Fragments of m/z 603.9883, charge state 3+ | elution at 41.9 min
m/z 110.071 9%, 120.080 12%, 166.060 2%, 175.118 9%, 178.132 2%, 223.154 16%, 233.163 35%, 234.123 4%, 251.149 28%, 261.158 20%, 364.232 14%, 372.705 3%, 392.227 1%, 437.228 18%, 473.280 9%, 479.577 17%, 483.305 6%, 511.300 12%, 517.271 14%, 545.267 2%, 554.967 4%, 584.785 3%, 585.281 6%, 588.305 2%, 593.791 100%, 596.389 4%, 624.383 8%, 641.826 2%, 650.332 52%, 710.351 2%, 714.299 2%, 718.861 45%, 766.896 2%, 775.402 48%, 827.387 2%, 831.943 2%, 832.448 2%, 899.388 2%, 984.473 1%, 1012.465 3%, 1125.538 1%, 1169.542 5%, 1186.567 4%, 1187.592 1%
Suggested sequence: FILHIPSEERDNAIR
Confidence: 0.99
PTMs: none | Molecular formula: C80H128N24O24 | Calculated monoisotopic mass: 1808.9533 Da | Matched intensity: 96% | Protein: m7GpppN-mRNA hydrolase (DCP2, Q8IU60) | Taxon: Homo sapiens | Neutral mass: 1808.943 Da
Annotation: 175.118 -> y1, 473.280 -> y4, 588.305 -> y5, 372.705 -> y6²⁺, 437.228 -> y7²⁺, 545.267 -> y9²⁺, 1186.567 -> y10, 593.791 -> y10²⁺, 650.332 -> y11²⁺, 718.861 -> y12²⁺, 479.577 -> y12³⁺, 775.402 -> y13²⁺, 517.271 -> y13³⁺, 831.943 -> y14²⁺, 554.967 -> y14³⁺, 261.158 -> b2, 511.300 -> b4, 624.383 -> b5, 984.473 -> y8-H2O, 1169.542 -> y10-NH3, 584.785 -> y10-H2O²⁺, 585.281 -> y10-NH3²⁺, 710.351 -> y12-NH3²⁺, 766.896 -> y13-NH3²⁺, 233.163 -> a2, 483.305 -> a4, 596.389 -> a5, 223.154 -> internal-LH-CO, 251.149 -> internal-LH, 364.232 -> internal-ILH, 714.299 -> internal-PSEERD, 110.071 -> H immonium, 120.080 -> F immonium, 832.448 -> y14²⁺ M+1

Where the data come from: Organism: Homo sapiens. Protein digestion was performed with trypsin. Fragmentation | HCD.